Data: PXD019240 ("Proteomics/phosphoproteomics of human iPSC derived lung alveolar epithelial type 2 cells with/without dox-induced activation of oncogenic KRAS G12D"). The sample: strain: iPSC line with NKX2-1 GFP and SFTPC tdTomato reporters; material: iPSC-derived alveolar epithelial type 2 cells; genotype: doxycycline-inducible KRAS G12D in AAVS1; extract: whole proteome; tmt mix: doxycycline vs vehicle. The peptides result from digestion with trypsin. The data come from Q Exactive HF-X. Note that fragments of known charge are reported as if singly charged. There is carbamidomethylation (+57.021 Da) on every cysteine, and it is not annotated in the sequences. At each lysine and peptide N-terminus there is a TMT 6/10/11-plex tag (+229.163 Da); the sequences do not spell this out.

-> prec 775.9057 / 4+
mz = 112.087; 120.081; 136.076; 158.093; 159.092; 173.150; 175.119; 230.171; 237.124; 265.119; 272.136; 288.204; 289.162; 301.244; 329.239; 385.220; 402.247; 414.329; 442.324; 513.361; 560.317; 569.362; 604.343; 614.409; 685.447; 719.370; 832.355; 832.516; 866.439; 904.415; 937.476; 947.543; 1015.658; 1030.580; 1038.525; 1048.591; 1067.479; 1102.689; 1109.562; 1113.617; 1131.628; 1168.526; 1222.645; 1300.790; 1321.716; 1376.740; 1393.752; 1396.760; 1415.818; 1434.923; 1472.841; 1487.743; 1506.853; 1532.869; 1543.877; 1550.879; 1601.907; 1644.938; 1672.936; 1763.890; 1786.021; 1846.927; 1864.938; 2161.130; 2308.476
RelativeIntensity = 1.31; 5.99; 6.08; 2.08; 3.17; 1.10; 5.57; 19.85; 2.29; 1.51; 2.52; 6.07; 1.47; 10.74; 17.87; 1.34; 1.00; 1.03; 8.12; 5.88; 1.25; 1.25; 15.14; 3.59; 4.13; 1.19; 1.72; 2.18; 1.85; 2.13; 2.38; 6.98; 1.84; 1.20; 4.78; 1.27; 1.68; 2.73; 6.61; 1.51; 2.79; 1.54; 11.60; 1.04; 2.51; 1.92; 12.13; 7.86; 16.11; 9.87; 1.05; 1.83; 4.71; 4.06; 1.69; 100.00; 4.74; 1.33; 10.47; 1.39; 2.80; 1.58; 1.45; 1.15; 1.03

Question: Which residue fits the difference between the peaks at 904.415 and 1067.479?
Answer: The spacing of 163.064 matches tyrosine (Y), whose residue mass is 163.063.

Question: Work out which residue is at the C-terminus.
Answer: R = arginine.

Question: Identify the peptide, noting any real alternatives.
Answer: VVTEKSPTDWALFTYEGNSNDIR, probability 98%

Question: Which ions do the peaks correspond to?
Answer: {"imm(R-NH3)": 112.087, "imm(F)": 120.081, "imm(Y)": 136.076, "y1-NH3": 158.093, "imm(W)": 159.092, "y1": 175.119, "whole tag": 230.171, "y2": 288.204, "a1": 301.244, "b1": 329.239, "y3-H2O": 385.220, "y8": 904.415, "b5": 1015.658, "y9": 1067.479, "b6": 1102.689, "y10": 1168.526, "b8": 1300.790, "b9": 1415.818, "b10": 1601.907, "a11": 1644.938, "b11": 1672.936, "b12": 1786.021}

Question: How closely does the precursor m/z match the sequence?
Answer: Error in ppm: +0.6 (calculated m/z 775.9052).

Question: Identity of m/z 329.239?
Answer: The ion b1 gives the peak at m/z 329.239; it corresponds to the first residue (V), charge 1+.